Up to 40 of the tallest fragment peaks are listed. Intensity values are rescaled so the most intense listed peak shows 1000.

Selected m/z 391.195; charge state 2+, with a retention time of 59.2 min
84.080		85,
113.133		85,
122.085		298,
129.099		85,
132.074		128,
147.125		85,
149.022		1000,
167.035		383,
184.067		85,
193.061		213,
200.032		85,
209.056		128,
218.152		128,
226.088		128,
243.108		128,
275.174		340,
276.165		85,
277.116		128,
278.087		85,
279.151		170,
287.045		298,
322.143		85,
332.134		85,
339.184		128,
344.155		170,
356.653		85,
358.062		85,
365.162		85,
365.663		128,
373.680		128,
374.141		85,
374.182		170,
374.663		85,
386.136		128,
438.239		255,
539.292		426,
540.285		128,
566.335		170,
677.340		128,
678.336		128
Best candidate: NQTYGAK (firm)
Theoretical neutral mass: 780.3766 Da | Matched intensity: 26% | Bonds covered: 4 of 6 | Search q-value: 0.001 | Observed mass: 780.375 Da | Stretches of unproven order: N1-Q2, A6-K7
Marked peaks: y5 539.292, y3 275.174, y4 438.239, b3 344.155, y2 218.152, b2-NH3 226.088, b2 243.108, imm(K-NH3) 84.080, TYG internal 322.143

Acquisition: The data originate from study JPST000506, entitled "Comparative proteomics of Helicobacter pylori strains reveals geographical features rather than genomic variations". The sample: organism: Helicobacter pylori. Digest: trypsin.